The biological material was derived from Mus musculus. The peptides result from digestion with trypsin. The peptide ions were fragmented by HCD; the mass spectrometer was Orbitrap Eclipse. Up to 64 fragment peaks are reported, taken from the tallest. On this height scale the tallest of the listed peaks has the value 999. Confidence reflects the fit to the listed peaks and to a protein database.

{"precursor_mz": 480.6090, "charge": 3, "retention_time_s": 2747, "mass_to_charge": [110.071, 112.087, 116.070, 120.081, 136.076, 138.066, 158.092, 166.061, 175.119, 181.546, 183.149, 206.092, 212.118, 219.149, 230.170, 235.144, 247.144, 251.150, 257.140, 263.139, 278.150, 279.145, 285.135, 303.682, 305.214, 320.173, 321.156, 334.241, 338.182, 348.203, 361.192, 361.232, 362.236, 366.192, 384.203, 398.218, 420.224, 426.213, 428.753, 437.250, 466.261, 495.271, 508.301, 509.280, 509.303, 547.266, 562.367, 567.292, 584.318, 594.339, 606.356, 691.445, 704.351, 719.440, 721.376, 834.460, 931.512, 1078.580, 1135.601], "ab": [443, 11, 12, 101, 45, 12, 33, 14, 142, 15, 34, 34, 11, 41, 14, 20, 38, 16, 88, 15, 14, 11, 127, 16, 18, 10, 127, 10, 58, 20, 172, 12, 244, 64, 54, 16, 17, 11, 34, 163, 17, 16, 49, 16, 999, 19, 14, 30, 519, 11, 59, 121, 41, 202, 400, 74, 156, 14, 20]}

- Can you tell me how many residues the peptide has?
  Its length is 9 residues.

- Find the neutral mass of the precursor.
  The neutral mass is 1438.805 Da, from (m/z − 1.00728) × 3.

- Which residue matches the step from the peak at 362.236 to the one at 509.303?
  That is a gap of 147.067, so it matches phenylalanine (F) (residue mass 147.068).

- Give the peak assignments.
  175.119 y1, 338.182 y2, 437.250 y3, 584.318 y4, 721.376 y5, 361.192 y5++, 834.460 y6, 931.512 y7, 466.261 y7++, 1078.580 y8, 362.236 b1, 509.303 b2, 606.356 b3, 719.440 b4, 428.753 b5++, 158.092 y1-NH3, 320.173 y2-H2O, 321.156 y2-NH3, 420.224 y3-NH3, 567.292 y4-NH3, 704.351 y5-NH3, 334.241 a1, 691.445 a4, 219.149 FV-CO internal, 235.144 VY-CO internal, 247.144 FV internal, 251.150 IH internal, 257.140 HF-CO internal, 263.139 VY internal, 285.135 HF internal, 348.203 PIH internal, 384.203 HFV internal, 398.218 IHF internal, 495.271 FPIH internal, 547.266 HFVY internal, 594.339 PIHFV internal, 110.071 imm H, 112.087 imm R-NH3, 120.081 imm F, 136.076 imm Y, 305.214 intact tag

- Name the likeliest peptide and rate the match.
  (tmtpro)-GFPIHFVYR
Conf.: very high

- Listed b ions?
  b1, b2, b3, b4 and b5.

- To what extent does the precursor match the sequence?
  The m/z should be 480.6088 in theory, so the error is +0.4 ppm.

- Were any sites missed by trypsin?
  No.